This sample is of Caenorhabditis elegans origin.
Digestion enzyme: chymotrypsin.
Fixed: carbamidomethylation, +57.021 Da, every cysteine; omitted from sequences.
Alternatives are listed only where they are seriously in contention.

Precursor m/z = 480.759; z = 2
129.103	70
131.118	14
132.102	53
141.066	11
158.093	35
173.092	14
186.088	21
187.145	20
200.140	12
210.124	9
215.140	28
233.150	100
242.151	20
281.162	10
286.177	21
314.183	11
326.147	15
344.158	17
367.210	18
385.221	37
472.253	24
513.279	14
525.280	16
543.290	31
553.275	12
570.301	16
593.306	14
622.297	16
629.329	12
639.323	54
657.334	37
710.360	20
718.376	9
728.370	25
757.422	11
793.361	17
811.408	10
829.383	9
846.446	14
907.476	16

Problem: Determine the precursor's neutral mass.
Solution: 959.503 Da = 2 × (m/z − 1.00728).

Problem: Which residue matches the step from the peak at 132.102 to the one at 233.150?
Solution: A gap of 101.048 fits threonine (T), residue mass 101.048.

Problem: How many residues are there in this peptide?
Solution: Its length is 11 residues.

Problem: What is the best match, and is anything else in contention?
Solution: NAKAGAGSATL
Posterior probability: 99%

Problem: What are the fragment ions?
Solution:
ion	m/z
y1	132.102
a2	158.093
int(AT)	173.092
b2	186.088
int(AK)	200.140
y2-H2O	215.140
y2	233.150
y3-H2O	286.177
b3	314.183
b4-H2O	367.210
b4	385.221
b6	513.279
b7-NH3	553.275
b7	570.301
y8-H2O	629.329
b8-H2O	639.323
b8	657.334
b9-H2O	710.360
b9	728.370
y9-H2O	757.422
b10-H2O	811.408

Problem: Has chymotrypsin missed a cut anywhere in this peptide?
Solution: No missed cleavages.

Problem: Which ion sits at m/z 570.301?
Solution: m/z 570.301 is b7: the first 7 residues (NAKAGAG), charge 1+.

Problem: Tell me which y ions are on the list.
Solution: y1 and y2.